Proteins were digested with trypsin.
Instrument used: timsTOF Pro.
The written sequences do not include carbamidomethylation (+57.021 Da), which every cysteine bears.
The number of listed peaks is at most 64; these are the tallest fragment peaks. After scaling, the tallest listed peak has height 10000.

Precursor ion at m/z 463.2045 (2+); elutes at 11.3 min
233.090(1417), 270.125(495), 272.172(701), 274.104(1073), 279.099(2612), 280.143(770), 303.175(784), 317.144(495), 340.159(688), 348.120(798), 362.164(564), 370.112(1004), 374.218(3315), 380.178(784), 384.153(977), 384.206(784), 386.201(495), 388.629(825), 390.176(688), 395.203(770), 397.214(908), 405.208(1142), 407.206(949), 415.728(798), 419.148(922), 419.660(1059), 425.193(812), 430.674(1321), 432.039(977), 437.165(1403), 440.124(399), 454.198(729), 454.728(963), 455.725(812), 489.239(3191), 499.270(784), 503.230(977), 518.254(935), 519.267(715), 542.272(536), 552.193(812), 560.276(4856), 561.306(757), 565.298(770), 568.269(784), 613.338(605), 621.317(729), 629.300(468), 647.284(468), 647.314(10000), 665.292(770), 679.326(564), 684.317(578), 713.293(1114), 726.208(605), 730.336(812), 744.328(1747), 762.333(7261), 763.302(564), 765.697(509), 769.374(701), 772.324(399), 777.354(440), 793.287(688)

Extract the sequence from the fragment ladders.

The precursor has m/z 463.2045 and charge 2+, which gives a neutral mass of 924.394 Da.

Stepping through the y ions from the C-terminus, beginning from water plus a proton (19.018):
y2 303.175: +284.157 = perhaps Q + R (order unknown)
y3 374.218: +71.043 = A
y4 489.239: +115.021 = D
y5 560.276: +71.037 = A
y6 647.314: +87.038 = S
y7 762.333: +115.019 = D
Subtract the last y ion from the whole peptide (MH+): 163.07 = Y

Stepping through the b ions from the N-terminus, beginning from a proton (1.007):
b2 279.099: +278.092 = perhaps D + Y, or F + M, or M + M(+15.99) (order unknown)
b4 437.165: +158.066 = perhaps A + S, or G + T (order unknown)
b5 552.193: +115.028 = D
MH+ minus water minus the last b ion: 355.20 = a stretch that the mass alone does not identify

Putting the steps together: YDSADA[284.157 Da]. This is not a full sequence.

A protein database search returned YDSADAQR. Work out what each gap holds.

QR weighs 284.160, for the gap of 284.157.
Calculated mass 924.394 Da; observed 924.394 Da.

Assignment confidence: 99%
Ions assigned:
303.175	y2
374.218	y3
489.239	y4
560.276	y5
647.314	y6
762.333	y7
279.099	b2
437.165	b4
552.193	b5
542.272	y5-18
629.300	y6-18
744.328	y7-18
348.120	b3-18
454.198	prec-18^2+
274.104	internal-DSA